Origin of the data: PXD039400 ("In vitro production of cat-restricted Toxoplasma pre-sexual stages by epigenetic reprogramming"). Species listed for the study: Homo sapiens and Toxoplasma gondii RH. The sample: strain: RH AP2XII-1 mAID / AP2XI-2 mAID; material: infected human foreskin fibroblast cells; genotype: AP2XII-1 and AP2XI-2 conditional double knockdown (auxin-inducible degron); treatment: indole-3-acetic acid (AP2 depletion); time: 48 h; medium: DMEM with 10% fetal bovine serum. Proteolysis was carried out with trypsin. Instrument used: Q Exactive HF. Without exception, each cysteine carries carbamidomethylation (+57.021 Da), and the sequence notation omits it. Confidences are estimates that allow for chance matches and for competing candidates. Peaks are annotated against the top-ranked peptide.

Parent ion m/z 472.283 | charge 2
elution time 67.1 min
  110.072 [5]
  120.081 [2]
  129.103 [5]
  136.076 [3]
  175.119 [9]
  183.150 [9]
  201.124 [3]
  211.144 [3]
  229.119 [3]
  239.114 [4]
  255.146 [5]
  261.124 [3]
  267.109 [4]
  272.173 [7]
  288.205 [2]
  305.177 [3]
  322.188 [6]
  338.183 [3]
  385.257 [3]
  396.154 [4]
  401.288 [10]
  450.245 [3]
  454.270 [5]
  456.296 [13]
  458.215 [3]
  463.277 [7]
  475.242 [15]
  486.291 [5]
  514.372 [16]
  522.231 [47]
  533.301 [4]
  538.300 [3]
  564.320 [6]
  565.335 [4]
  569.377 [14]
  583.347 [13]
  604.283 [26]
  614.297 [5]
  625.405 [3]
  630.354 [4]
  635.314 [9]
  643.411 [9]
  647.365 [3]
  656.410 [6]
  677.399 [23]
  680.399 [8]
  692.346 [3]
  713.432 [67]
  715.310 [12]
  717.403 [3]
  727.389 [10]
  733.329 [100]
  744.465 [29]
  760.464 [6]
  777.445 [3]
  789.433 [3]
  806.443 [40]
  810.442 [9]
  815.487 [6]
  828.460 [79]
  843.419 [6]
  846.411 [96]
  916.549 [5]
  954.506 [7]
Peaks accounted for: y1 175.119, y2 288.205, y3 401.288, parent-H2O^2 463.277, y4 514.372, y5-H2O 625.405, y5 643.411, y6 744.465, y7 815.487
Interpretation: QATEILLR (strong)
Mods: none
Elemental formula: C41H74N12O13
Calculated monoisotopic mass: 942.5498 Da
Source protein: Importin-alpha re-exporter, putative (BN1205_056990, A0A125YW03)
Organism: Toxoplasma gondii
Likely co-fragmented peptide: IDGSLAIPR/2 at m/z 471.28, with b2 229.119, y2 272.173, y3 385.257, y4 456.296, y5 569.377, y6 656.410, y7 713.432, y8 828.460